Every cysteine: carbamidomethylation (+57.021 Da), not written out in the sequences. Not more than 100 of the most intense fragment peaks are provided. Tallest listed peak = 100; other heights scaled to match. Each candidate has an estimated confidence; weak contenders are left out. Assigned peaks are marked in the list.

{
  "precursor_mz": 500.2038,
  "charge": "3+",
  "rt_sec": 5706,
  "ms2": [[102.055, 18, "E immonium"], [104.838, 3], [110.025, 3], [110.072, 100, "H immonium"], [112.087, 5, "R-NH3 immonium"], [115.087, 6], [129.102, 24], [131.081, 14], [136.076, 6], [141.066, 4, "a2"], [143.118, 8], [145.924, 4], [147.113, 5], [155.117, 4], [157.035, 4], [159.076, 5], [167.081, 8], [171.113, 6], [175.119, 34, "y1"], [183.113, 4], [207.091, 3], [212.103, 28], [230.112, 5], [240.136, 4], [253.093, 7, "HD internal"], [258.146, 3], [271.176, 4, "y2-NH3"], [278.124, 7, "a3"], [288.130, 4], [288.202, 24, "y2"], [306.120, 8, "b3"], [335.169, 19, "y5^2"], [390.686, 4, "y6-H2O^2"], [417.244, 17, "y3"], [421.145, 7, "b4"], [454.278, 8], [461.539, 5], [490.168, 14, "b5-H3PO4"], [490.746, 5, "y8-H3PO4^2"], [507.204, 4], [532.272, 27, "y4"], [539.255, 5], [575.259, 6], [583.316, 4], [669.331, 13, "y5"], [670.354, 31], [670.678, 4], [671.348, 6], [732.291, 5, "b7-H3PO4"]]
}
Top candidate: [Gln->pyro-Glu]-QGHDS[Phospho]LEHDELR
Confidence in the match: secure
Molecular formula: C58H88N19O26P; Share of listed intensity explained: 59%; Cleavages seen: 7 of 11; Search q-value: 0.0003; Organism: Homo sapiens; Observed mass: 1497.590 Da; Order not fixed by the main ion series: Q1-H3, S5-E7

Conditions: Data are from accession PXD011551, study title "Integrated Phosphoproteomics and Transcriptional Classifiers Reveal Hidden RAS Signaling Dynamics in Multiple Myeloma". The sample was prepared from Homo sapiens. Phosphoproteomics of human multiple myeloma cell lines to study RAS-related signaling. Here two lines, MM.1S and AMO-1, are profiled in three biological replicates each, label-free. Conditions of this sample: health: multiple myeloma; strain: MM.1S; extract: phosphopeptide enrichment (Fe3+-IMAC). Proteolysis: trypsin. Which instrument and fragmentation? Q Exactive Plus and HCD.